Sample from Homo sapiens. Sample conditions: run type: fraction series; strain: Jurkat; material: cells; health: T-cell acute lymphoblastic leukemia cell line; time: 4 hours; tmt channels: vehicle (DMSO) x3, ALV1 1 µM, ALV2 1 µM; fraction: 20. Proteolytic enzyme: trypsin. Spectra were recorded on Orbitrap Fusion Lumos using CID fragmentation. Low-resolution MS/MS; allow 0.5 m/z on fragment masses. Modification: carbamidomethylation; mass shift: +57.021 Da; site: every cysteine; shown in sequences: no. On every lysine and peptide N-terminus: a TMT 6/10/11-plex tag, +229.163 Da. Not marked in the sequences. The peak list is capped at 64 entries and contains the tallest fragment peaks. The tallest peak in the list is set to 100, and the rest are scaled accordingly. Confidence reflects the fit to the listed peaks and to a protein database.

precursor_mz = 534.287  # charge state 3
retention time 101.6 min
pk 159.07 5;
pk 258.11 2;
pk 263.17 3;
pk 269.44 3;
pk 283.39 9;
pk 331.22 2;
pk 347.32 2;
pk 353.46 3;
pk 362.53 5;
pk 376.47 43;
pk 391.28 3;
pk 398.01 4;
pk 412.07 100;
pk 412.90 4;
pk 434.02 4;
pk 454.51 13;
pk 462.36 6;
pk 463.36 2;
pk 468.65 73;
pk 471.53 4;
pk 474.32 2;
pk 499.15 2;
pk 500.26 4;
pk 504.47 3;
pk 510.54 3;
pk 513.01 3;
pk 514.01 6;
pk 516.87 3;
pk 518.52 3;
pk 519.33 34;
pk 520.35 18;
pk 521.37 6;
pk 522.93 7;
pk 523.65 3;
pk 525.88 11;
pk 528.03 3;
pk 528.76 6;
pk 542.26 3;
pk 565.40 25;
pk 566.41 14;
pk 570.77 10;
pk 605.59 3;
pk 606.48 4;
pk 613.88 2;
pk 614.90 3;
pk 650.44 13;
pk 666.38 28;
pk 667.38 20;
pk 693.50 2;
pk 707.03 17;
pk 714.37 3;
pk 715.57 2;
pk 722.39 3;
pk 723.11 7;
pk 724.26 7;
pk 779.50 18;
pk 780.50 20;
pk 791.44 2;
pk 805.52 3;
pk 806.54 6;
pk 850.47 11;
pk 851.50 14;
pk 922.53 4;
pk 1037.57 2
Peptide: TPHWALFGASER
Est. probability: 0.99
Molecular formula: C71[13C]4H110N19[15N]O19 | Bonds covered: 8 of 11 | Source protein: S-adenosyl-L-methionine-dependent tRNA 4-demethylwyosine synthase TYW1 (TYW1, Q9NV66) | Protein's organism: Homo sapiens | Measured neutral mass: 1599.839 Da | Stretches of unproven order: P2-H3, S10-R12
Labelled peaks: 391.28 is y3, 462.36 is y4, 519.33 is y5, 666.38 is y6, 779.50 is y7, 850.47 is y8, 331.22 is b1, 565.40 is b3, 283.39 is b3 2+, 376.47 is b4 2+, 412.07 is b5 2+, 468.65 is b6 2+, 570.77 is b8 2+, 159.07 is W immonium, 463.36 is y4 M+1